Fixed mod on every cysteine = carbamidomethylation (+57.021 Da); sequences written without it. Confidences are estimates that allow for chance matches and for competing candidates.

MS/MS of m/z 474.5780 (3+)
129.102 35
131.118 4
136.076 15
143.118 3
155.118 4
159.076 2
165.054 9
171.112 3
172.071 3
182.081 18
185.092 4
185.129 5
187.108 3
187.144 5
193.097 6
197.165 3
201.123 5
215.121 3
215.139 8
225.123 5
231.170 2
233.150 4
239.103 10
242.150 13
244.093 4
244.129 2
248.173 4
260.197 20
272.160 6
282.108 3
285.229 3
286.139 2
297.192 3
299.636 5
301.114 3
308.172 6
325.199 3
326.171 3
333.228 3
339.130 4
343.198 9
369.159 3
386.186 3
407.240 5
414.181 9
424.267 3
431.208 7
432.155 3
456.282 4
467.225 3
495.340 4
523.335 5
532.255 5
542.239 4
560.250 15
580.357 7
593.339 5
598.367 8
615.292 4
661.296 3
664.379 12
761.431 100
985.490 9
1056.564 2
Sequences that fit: {"KMGNETPARVVGY": 0.99}
Modifications: none | Molecular formula: C61H100N18O19S | Precursor mass error: -0.8 ppm | Matched intensity: 51% | Protein: Peptidase M3A/M3B catalytic domain-containing protein (eelo-2, O62512) | Neutral mass: 1420.712 Da
Ions assigned:
761.431	y7
182.081	y1
560.250	b5
136.076	imm. Y
664.379	y6
239.103	y2
985.490	b9
414.181	b4-NH3
580.357	int. PARVVG
431.208	b4
593.339	y5
523.335	int. PARVV
532.255	a5
244.093	int. NE
542.239	b5-H2O
432.155	int. MGNE
325.199	int. PAR
424.267	int. PARV
301.114	int. GNE
661.296	b6
172.071	int. GN

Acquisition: The sample was sourced from Caenorhabditis elegans. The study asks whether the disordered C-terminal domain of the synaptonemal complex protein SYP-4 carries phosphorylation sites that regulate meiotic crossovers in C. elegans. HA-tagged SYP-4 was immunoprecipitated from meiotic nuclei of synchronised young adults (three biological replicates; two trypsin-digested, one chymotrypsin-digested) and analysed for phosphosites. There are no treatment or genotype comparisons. Cleaved with chymotrypsin.